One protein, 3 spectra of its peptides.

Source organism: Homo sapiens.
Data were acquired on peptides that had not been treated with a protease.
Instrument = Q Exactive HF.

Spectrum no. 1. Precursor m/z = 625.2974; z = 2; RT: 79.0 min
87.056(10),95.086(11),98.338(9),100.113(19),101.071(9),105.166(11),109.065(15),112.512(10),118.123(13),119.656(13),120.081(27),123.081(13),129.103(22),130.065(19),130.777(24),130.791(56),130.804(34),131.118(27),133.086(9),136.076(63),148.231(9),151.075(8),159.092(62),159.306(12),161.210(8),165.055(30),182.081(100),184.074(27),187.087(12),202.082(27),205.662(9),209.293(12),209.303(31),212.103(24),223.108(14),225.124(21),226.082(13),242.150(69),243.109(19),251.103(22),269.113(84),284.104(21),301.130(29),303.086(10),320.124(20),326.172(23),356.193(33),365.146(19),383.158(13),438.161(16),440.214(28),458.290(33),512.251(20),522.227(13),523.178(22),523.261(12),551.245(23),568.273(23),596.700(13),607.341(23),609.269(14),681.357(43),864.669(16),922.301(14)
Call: IQNPDLWNSY
Estimated confidence: 99%
Could also be: none found
Peak assignments: 182.081 y1, 269.113 y2, 383.158 y3, 242.150 b2, 356.193 b3, 568.273 b5, 681.357 b6, 251.103 y2-H2O, 365.146 y3-H2O, 225.124 b2-NH3, 551.245 b5-NH3, 326.172 internal-PDL, 440.214 internal-NPDL, 512.251 internal-PDLW, 87.056 Imm-N, 101.071 Imm-Q, 136.076 Imm-Y, 159.092 Imm-W

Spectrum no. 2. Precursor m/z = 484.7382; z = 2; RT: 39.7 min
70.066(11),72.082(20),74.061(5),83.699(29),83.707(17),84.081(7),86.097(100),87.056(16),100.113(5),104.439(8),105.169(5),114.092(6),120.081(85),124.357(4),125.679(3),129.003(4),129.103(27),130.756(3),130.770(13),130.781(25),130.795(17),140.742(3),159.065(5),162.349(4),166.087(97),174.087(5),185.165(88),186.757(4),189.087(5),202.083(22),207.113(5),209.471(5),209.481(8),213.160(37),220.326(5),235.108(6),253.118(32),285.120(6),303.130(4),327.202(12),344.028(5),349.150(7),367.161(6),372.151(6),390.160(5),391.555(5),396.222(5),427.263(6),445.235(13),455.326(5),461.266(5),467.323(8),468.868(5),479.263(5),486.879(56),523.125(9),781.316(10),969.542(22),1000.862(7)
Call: IVNSTSNSF
Estimated confidence: 98%
Could also be: none found
Peak assignments: 166.087 y1, 253.118 y2, 367.161 y3, 213.160 b2, 327.202 b3, 235.108 y2-H2O, 349.150 y3-H2O, 396.222 b4-H2O, 185.165 a2, 174.087 internal-NS-CO, 189.087 internal-ST, 202.083 internal-NS, 285.120 internal-NST-H2O, 303.130 internal-NST, 390.160 internal-NSTS, 72.082 Imm-V, 74.061 Imm-T, 86.097 Imm-L/I, 87.056 Imm-N, 120.081 Imm-F

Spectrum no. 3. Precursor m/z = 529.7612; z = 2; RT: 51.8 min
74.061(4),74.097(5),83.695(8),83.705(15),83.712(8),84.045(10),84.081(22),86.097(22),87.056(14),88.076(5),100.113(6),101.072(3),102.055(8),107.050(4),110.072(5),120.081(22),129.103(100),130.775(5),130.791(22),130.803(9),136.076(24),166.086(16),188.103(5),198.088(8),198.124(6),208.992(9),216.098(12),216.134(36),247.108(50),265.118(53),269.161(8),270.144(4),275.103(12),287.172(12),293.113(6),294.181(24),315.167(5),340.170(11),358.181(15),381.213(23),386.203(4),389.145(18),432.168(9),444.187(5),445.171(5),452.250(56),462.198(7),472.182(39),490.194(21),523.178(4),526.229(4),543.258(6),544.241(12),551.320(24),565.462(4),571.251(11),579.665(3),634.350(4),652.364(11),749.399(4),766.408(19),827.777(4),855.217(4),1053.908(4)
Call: EYNTVASKF
Estimated confidence: 99%
Could also be: none found
Peak assignments: 166.086 y1, 294.181 y2, 381.213 y3, 452.250 y4, 551.320 y5, 652.364 y6, 766.408 y7, 293.113 b2, 634.350 y6-H2O, 275.103 b2-H2O, 389.145 b3-H2O, 490.194 b4-H2O, 102.055 a1, 265.118 a2, 269.161 internal-ASK-H2O, 287.172 internal-ASK, 315.167 internal-NTV, 386.203 internal-NTVA, 74.061 Imm-T, 84.045 Imm-E-H2O, 84.081 Imm-K-NH3, 87.056 Imm-N, 120.081 Imm-F, 136.076 Imm-Y

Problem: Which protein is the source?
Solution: Protein mono-ADP-ribosyltransferase PARP14 (PARP14, Q460N5).